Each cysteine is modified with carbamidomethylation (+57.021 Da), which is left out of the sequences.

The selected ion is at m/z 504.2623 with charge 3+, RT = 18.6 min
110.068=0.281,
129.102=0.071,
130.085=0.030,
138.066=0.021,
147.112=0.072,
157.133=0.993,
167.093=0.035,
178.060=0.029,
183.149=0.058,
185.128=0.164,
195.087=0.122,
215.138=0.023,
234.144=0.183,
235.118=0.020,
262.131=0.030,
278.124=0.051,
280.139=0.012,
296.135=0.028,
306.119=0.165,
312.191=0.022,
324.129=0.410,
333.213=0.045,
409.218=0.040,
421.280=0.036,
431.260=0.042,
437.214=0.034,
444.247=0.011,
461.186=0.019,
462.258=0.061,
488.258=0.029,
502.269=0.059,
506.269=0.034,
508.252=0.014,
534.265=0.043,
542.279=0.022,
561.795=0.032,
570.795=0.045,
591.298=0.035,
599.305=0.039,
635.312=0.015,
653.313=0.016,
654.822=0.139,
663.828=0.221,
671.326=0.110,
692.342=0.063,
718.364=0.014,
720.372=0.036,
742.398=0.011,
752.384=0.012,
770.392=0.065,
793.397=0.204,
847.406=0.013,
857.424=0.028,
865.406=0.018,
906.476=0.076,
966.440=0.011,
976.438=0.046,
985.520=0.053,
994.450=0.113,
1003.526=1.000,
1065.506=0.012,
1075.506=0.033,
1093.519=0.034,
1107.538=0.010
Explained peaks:
y1: 147.11
y2: 234.14
y3: 333.21
y4: 462.26
y5: 591.30
y6: 692.34
y7: 793.40
y8: 906.48
y9: 1003.53
y9(2+): 502.27
y10(2+): 570.80
y11(2+): 599.31
y12(2+): 663.83
y13(2+): 720.37
b2: 185.13
b5: 508.25
y1-18: 129.10
y1-17: 130.09
y4-18: 444.25
y9-18: 985.52
y10-18(2+): 561.80
y12-18(2+): 654.82
a2: 157.13
internal-GH-28: 167.09
internal-GH: 195.09
internal-IT: 215.14
internal-HP: 235.12
internal-EGH-18: 306.12
internal-PIT: 312.19
internal-EGH: 324.13
internal-IEGH: 437.21
internal-TTEE: 461.19
internal-PITTE: 542.28
internal-PITTEE: 671.33
Suggested sequence: AIEGHPITTEEVSK
Certainty: very high
Close rivals: n/a
PTMs: none
Molecular formula: C65H107N17O24
Precursor mass error: -1.6 ppm
Cleavages seen: 13 of 13
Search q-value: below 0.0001
Species: Sordaria macrospora

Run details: Source organism: Sordaria macrospora. Sample details: strain: R19027 (wild type); genotype: wild type; genome: PRJNA391581; material: mycelium; time: 7 days; medium: BMM liquid medium; method: trypsin digestion, pH 8. Cleaved with trypsin.